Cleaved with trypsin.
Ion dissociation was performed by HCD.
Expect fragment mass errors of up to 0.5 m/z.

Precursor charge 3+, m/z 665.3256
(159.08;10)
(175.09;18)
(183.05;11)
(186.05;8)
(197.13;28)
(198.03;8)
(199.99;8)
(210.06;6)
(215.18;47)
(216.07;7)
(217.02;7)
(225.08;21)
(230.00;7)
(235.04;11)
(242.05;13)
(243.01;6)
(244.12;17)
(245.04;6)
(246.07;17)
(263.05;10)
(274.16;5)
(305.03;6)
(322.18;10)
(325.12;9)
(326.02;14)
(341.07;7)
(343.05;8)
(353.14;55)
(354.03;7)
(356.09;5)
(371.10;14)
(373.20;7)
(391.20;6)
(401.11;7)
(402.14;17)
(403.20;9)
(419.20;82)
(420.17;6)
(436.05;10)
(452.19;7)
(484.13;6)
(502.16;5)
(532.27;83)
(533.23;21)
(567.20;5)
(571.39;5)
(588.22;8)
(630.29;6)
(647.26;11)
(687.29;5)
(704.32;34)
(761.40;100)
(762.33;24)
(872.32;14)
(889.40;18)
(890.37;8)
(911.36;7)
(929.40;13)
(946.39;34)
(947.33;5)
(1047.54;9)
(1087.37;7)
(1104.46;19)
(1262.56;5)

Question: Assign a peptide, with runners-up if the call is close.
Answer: ELQVDFGTGTGQGGDIPFR (near certain)

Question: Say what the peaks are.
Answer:
ion	m/z
y1+	175.09
y2+	322.18
y3+	419.20
y3++	210.06
y4+	532.27
y5+	647.26
y6+	704.32
y7+	761.40
y8+	889.40
y9+	946.39
y10+	1047.54
y11+	1104.46
y13+	1262.56
b3+	371.10
y2-NH3+	305.03
y3-H2O+	401.11
y3-NH3+	402.14
y5-NH3+	630.29
y6-NH3+	687.29
b2-H2O+	225.08
b4-H2O+	452.19
b5-H2O+	567.20
b8-H2O+	872.32
a2+	215.18
a3+	343.05
b3-H2O+ or y6++	353.14
b9-H2O+ or y9-NH3+	929.40
y3+ 13C	420.17
y4+ 13C	533.23
y7+ 13C	762.33

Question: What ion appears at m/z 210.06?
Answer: m/z 210.06 corresponds to y3++, i.e. the last 3 residues (PFR), charge 2+.

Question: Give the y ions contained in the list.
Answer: y1, y2, y3, y4, y5, y6, y7, y8, y9, y10, y11 and y13.

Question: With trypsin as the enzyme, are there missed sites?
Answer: Count: 0.

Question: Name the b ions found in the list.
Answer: b3.